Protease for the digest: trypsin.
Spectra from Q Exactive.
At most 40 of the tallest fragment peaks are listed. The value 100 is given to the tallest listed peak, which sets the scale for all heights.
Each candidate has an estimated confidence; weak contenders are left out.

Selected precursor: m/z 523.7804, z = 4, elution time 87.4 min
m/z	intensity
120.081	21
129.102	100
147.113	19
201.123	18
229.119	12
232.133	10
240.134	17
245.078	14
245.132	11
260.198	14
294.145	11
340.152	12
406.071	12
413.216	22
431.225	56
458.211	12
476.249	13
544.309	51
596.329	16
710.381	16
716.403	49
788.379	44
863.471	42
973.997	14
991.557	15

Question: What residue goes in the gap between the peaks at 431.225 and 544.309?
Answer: A residue mass of 113.084, that of leucine or isoleucine (L/I), matches the observed gap of 113.084.

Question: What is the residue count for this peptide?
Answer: Residues: 19.

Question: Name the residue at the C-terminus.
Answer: That is lysine (K).

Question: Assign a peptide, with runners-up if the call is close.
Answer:
  KGGTSIEDLAEKFPDMIIK (confidence 99%)

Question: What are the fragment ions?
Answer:
- 147.11: y1+
- 260.20: y2+
- 716.40: y6+
- 863.47: y7+
- 991.56: y8+
- 596.33: y10++
- 710.38: y12++
- 431.23: b5+
- 544.31: b6+
- 788.38: b8+
- 129.10: y1-H2O+
- 974.00: y18-NH3++
- 413.22: b5-H2O+
- 201.12: internal SI
- 229.12: internal DL
- 245.08: internal ED
- 245.13: internal MI
- 476.25: internal AEKF
- 120.08: F immonium

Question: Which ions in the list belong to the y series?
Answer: y1, y2, y6, y7, y8, y10 and y12.

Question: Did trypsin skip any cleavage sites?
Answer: 2 found, after K1 and K12.

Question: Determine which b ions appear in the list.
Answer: b5, b6 and b8.